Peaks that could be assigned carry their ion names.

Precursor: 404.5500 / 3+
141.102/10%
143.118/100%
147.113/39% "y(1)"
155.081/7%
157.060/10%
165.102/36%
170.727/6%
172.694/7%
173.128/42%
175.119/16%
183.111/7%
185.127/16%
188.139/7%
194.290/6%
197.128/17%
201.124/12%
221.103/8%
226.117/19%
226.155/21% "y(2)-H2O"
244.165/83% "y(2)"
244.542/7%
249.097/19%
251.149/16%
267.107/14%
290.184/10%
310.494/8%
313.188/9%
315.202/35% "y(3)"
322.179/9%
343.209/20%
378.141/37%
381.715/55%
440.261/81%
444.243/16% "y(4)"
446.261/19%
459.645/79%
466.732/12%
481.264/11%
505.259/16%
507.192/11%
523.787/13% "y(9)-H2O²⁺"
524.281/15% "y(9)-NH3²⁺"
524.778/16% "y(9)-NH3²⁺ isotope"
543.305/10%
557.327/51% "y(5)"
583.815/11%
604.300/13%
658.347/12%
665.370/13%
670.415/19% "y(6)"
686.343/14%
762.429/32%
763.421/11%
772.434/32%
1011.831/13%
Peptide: FQEHIIQ[Deamidated]APK
Certainty: 0.90
Elemental formula: C56H86N14O16
Mass error: -5.3 ppm
Order not shown by the fragments: F1-H4

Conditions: Sample origin: Homo sapiens. Recorded for this sample: strain: U2OS; material: whole cell lysate; method: SILAC (light vs heavy arginine), Q Exactive Top10 DDA. Enzyme used for proteolysis: trypsin. The spectra were recorded with HCD fragmentation.